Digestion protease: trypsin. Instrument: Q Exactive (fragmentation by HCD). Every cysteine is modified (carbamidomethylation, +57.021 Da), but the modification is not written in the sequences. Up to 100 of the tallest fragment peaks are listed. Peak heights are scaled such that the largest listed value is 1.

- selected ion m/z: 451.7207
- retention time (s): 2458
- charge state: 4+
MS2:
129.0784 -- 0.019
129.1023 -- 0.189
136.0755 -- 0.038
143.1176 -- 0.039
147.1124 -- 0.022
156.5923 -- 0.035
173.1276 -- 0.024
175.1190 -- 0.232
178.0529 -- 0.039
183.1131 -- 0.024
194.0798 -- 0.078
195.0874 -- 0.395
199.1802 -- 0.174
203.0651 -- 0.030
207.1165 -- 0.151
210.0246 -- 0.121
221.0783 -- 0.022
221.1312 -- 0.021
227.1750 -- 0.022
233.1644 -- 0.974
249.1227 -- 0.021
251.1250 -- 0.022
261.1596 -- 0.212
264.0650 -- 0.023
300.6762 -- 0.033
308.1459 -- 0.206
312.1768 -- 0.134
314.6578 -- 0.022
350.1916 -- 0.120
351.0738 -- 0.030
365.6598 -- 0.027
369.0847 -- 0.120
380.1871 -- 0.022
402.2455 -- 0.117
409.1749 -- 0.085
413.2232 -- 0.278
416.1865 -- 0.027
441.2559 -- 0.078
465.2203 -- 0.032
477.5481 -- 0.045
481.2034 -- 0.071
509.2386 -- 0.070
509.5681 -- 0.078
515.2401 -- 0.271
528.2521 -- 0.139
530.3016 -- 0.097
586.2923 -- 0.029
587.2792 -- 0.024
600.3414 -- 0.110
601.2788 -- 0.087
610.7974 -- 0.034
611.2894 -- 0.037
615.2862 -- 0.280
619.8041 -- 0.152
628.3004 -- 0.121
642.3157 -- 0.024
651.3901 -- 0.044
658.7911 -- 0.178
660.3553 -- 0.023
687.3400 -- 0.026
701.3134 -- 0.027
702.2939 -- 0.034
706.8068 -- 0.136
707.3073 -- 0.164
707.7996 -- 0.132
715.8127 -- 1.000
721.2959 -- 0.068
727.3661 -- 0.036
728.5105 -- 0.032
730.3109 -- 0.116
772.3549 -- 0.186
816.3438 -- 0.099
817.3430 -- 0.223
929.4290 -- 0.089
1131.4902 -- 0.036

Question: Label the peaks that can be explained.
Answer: [(175.1190, "y1 +R"), (312.1768, "y2 +H"), (156.5923, "y2 2+"), (413.2232, "y3 +T"), (207.1165, "y3 2+"), (528.2521, "y4 +D"), (615.2862, "y5 +S"), (308.1459, "y5 2+"), (730.3109, "y6 +D"), (365.6598, "y6 2+"), (817.3430, "y7 +S"), (409.1749, "y7 2+"), (601.2788, "y10 2+ +REV"), (658.7911, "y11 2+ +D"), (715.8127, "y12 2+ +N"), (477.5481, "y12 3+"), (772.3549, "y13 2+ +I"), (515.2401, "y13 3+"), (261.1596, "b2 +FI"), (706.8068, "y12-H2O 2+"), (707.3073, "y12-NH3 2+"), (586.2923, "b5-NH3"), (233.1644, "a2"), (199.1802, "internal-II-CO"), (203.0651, "internal-SD"), (227.1750, "internal-II")]

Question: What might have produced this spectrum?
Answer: FIINDREVSDSDTHR (firm, 99%)